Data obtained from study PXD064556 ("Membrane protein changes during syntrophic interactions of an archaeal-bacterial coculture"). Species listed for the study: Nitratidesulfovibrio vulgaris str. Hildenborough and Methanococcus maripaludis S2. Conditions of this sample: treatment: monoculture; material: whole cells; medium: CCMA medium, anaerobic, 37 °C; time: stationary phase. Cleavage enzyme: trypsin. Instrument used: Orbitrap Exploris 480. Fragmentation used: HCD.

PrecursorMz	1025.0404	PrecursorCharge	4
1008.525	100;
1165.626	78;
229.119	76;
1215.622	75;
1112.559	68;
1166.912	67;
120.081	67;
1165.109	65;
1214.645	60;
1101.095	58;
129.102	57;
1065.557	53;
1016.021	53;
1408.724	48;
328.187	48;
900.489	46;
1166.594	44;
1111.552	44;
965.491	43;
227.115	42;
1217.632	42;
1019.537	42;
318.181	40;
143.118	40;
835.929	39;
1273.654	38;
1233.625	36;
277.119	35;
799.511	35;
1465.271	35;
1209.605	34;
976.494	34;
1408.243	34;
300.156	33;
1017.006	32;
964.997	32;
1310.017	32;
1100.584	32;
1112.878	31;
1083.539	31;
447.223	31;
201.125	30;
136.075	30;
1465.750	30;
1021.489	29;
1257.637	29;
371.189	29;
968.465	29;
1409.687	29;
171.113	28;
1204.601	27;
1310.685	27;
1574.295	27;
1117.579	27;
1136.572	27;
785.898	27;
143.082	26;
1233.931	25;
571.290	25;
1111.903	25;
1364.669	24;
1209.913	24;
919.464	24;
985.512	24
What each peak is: y7 at 799.511, y15^2+ at 900.489, y16^2+ +E at 964.997, y17^2+ +S at 1008.525, y19^2+ +AL at 1100.584, y20^2+ +E at 1165.109, y21^2+ +V at 1214.645, y32^3+ at 1217.632, b2 +GI at 171.113, b3 +F at 318.181, b4 +E at 447.223, b14^2+ at 785.898, b18-NH3^2+ at 976.494, a2 at 143.118, int VAE at 300.156, int VVE at 328.187, F immonium at 120.081, Y immonium at 136.075, y16^2+ iso1 at 965.491, y19^2+ iso1 at 1101.095
Likeliest peptide: GIFEPENIEKVAENVVEALSEYEFDSFLVGTKLPKR - 90%
Elemental formula: C187H290N44O59
Calculated monoisotopic mass: 4096.1045 Da
Error: +6.8 ppm
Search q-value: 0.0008
Protein: tRNA pseudouridine synthase Pus10 (pus10, Q6M124)
Position in protein: 127-162
Organism: Methanococcus maripaludis
Residues whose order the peaks leave open: G1-I2, P5-N14, A18-L19, Y22-V29, G30-R36